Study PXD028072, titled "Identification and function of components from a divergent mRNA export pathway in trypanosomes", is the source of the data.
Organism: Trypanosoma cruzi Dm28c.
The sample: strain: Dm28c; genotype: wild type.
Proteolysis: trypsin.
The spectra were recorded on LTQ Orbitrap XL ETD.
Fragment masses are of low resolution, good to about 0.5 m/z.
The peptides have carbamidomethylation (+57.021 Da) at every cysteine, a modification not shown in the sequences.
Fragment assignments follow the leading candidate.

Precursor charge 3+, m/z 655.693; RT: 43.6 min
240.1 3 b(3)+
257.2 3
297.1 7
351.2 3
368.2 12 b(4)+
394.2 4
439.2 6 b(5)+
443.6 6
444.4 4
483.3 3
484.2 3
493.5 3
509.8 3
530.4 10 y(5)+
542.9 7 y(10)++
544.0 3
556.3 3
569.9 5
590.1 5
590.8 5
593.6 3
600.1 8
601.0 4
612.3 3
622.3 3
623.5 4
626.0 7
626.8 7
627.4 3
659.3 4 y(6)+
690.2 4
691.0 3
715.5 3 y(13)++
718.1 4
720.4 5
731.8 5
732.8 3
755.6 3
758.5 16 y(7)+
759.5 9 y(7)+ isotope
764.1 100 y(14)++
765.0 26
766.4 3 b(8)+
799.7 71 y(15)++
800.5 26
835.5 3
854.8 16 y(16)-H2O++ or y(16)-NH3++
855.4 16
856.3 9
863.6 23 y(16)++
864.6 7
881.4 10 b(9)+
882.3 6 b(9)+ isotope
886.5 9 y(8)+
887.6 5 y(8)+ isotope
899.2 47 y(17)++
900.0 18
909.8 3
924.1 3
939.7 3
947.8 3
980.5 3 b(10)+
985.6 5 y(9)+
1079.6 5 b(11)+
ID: APAQAPTEDVVKVEGVVQK
Match confidence: high
Modifications: none
Elemental formula: C86H145N23O29
Explained intensity: 61%
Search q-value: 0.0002
Organism: Trypanosoma cruzi
Precursor neutral mass: 1964.057 Da
Stretches of unproven order: A1-P2, T7-E8, G15-K19